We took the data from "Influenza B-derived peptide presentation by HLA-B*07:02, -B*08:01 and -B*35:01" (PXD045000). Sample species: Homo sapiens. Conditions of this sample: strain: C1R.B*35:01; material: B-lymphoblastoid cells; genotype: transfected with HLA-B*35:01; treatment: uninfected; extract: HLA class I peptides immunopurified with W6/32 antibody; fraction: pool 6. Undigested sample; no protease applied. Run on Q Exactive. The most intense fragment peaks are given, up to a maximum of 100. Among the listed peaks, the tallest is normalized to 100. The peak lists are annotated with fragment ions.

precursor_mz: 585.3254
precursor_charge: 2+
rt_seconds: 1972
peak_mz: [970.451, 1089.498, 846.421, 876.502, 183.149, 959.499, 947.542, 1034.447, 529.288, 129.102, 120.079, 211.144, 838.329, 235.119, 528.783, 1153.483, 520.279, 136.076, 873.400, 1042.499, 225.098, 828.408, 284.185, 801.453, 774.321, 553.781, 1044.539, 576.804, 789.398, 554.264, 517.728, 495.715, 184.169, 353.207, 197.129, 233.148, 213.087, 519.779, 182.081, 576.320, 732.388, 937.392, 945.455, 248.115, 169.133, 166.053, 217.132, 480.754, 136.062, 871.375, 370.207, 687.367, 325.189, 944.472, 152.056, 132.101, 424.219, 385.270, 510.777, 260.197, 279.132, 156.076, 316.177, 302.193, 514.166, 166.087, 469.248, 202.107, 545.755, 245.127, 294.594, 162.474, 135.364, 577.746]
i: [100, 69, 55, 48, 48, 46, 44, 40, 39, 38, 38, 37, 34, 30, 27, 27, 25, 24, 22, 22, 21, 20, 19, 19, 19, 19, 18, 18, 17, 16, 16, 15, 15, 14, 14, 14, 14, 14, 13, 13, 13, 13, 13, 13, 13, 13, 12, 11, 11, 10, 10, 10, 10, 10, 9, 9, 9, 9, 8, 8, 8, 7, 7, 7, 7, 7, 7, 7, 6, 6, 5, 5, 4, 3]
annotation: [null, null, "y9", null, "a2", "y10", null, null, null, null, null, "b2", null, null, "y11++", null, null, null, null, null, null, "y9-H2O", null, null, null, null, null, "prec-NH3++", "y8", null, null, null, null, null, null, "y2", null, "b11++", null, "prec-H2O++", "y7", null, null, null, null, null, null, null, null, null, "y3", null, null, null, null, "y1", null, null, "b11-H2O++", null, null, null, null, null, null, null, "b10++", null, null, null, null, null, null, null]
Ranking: {"LPLGGPGAHHTL": 0.99}
Modified residues: none | Calculated mass: 1168.6353 Da | Explained intensity: 25% | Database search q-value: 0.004 | Measured neutral mass: 1168.636 Da | Order not shown by the fragments: P6-H9